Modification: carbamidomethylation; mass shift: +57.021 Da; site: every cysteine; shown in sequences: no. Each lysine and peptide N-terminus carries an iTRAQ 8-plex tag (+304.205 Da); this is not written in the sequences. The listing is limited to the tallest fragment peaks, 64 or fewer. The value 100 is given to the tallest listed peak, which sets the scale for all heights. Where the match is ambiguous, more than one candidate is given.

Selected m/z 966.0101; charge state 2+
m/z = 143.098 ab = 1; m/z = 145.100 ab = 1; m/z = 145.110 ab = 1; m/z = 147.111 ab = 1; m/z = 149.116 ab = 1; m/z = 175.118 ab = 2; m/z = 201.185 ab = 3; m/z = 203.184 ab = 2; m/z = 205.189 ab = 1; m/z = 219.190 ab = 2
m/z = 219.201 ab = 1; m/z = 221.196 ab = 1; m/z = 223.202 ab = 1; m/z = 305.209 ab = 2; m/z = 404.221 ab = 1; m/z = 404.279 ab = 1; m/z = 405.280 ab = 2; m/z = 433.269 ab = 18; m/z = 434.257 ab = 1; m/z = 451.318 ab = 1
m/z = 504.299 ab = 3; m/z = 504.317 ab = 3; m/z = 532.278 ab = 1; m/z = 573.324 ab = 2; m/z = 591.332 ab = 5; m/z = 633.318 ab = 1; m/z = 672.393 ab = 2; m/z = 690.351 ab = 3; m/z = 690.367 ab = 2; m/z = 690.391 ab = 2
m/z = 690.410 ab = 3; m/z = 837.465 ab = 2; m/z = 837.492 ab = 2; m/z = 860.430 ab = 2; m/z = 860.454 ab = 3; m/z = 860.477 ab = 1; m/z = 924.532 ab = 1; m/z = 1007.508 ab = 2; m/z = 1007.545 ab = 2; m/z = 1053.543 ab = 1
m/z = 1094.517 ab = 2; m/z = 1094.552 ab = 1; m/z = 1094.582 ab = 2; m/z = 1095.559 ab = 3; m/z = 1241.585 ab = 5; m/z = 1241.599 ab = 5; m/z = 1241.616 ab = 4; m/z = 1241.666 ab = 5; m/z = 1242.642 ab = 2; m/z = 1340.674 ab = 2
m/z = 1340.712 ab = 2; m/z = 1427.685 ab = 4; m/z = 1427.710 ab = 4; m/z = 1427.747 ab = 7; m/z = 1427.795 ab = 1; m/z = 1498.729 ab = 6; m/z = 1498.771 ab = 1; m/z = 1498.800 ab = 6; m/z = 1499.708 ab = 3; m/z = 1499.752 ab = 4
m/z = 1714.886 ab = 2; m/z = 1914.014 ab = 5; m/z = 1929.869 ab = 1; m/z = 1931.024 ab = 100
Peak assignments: 175.118 is y1, 305.209 is tag ion, 404.221 is y4, 405.280 is a1, 433.269 is b1, 504.317 is b2, 532.278 is y5, 573.324 is b3-H2O, 591.332 is b3, 633.318 is y6, 672.393 is b4-H2O, 690.351 is y7, 690.410 is b4, 837.465 is b5, 860.454 is y9, 1007.545 is y10, 1053.543 is b7-H2O, 1094.552 is y11, 1241.616 is y12, 1241.666 is b9, 1340.712 is y13, 1427.710 is y14, 1498.771 is y15, 1931.024 is parent
Suggested sequence: QASVFSFGLGTQAASR, probability 99%
Mass error: -8.2 ppm | Cleavages seen: 12 of 15 | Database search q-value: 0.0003 | Source protein: Collagen type VI alpha 3 chain (COL6A3, A0ABI7X184) | Residues: 165-180

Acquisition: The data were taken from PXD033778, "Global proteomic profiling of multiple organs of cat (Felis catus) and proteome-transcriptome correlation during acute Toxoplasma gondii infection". Sampled organism(s): Felis catus. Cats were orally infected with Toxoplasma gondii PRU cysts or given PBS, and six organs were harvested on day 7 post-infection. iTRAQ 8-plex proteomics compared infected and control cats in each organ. The sample: time: 7 days post-infection. The protein sample was treated with trypsin for digestion. What were the spectra measured on? TripleTOF 5600.